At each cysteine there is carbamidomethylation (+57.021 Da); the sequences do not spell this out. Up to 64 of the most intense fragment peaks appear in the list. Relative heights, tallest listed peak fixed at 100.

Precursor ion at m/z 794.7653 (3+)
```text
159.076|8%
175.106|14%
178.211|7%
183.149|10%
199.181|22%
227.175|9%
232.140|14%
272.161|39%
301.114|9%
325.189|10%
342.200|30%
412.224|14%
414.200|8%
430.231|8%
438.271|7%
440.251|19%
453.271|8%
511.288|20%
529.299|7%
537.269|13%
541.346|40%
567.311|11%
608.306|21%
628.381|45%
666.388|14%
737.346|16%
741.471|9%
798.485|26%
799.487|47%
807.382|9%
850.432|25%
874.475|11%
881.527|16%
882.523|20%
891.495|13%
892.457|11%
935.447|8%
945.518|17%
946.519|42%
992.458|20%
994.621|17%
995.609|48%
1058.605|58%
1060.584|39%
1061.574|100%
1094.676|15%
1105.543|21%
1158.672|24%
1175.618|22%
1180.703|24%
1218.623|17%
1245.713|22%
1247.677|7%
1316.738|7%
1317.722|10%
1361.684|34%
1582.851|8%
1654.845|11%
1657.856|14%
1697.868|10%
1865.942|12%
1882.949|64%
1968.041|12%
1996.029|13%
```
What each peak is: 175.106 is y2 +VG; 891.495 is b9; 1582.851 is b15; 1697.868 is b16 +D; 1882.949 is b18 +QG; 1996.029 is b19 +I; 874.475 is b9-NH3; 1968.041 is a19
Assignment: GPAPLNLEVPPHNFVDQGILVVG
Certainty: 0.90
Modifications: none
Molecular formula: C110H172N28O31
Calculated monoisotopic mass: 2381.2743 Da
Precursor mass error: -0.1 ppm
Bonds covered: 6 of 22
Taxon: Trichoplusia ni
Observed mass: 2381.274 Da
Stretches of unproven order: G1-V9, P10-V15, Q17-G18, L20-V21, V22-G23

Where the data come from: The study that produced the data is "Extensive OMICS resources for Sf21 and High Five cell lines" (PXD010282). Species in the dataset: Spodoptera frugiperda and Trichoplusia ni. Digested with trypsin. Multiply charged fragments may be listed at their singly charged m/z, since the data were charge-deconvoluted.